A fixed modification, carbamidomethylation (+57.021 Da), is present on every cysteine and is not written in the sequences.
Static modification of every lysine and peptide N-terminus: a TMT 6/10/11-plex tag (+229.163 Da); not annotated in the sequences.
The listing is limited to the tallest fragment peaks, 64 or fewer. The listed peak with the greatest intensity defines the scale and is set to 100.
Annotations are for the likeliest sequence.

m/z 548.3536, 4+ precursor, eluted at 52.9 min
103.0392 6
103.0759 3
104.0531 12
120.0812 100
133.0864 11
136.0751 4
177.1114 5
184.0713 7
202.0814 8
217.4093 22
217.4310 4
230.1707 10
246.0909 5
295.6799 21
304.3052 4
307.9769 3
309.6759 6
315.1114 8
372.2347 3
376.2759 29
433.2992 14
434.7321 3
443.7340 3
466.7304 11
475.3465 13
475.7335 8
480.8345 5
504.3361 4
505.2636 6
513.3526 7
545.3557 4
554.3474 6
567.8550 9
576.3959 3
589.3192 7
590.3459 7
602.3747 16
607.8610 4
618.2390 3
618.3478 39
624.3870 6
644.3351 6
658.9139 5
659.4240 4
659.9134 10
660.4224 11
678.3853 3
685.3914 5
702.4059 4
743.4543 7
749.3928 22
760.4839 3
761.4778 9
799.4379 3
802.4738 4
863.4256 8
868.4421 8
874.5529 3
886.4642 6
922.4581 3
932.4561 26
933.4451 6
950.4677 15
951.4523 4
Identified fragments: y1 at 376.28 | y4++ at 480.83 | y5++ at 545.36 | y6++ at 602.37 | y7++ at 658.91 | b3 at 513.35 | b4 at 660.42 | b5 at 761.48 | b6 at 874.55 | b5-H2O at 743.45 | immonium F at 120.08 | intact tag at 230.17
Peptide candidates:
1) VAIFTLINEINKK | very high, 99%
Chemical formula: C94[13C]12H179N20[15N]3O25 | Monoisotopic mass: 2189.3756 Da | Precursor error: +4.4 ppm | Share of listed intensity explained: 33% | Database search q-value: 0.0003 | Source protein: Tripartite motif-containing 33 (Trim33, A0ABK0M0K4) | Position in protein: 382-394 | Protein's organism: Rattus norvegicus | Measured neutral mass: 2189.385 Da

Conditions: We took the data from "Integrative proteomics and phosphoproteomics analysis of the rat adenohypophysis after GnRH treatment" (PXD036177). Taxonomy: Rattus norvegicus. Recorded for this sample: material: adenohypophysis; multiplexed conditions: negative control and GnRH (gonadorelin) treated. Proteolytic enzyme: trypsin. Note that the data were acquired on Q Exactive HF with HCD fragmentation.